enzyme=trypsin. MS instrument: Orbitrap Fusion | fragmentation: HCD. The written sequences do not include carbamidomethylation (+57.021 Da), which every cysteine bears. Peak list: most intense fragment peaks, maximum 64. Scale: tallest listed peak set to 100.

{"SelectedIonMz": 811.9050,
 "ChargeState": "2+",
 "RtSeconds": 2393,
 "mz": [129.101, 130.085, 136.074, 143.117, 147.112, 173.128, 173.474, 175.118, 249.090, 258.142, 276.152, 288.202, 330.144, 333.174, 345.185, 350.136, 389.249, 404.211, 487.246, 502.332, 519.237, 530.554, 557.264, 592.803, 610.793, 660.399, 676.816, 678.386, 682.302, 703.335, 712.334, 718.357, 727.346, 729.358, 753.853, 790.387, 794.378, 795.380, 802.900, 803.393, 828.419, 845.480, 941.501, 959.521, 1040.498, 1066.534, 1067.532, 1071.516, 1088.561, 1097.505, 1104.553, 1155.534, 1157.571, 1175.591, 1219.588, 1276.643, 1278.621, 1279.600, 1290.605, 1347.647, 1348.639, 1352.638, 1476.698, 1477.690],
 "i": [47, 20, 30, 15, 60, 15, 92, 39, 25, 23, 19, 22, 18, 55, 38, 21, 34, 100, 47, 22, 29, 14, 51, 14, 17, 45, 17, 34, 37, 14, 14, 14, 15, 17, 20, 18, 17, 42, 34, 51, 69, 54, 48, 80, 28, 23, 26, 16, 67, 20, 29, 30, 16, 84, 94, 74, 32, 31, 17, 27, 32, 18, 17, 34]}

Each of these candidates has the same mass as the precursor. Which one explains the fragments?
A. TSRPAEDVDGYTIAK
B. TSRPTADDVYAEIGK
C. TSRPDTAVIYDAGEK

TSRPDTAVIYDAGEK (C). Matching b and y ions: 5 for A, 5 for B and 18 for C.

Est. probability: 0.99
Fragment assignments: 129.101 (y1-H2O); 130.085 (y1-NH3); 136.074 (immonium Y); 147.112 (y1); 258.142 (y2-H2O); 276.152 (y2); 333.174 (y3); 345.185 (b3); 404.211 (y4); 519.237 (y5); 557.264 (b5); 682.302 (y6); 729.358 (b7); 795.380 (y7); 802.900 (parent-H2O 2+); 803.393 (parent-NH3 2+); 828.419 (b8); 941.501 (b9); 1066.534 (y10); 1067.532 (y10 iso1); 1104.553 (b10); 1219.588 (b11); 1278.621 (y12); 1347.647 (b13); 1348.639 (b13 iso1); 1476.698 (b14)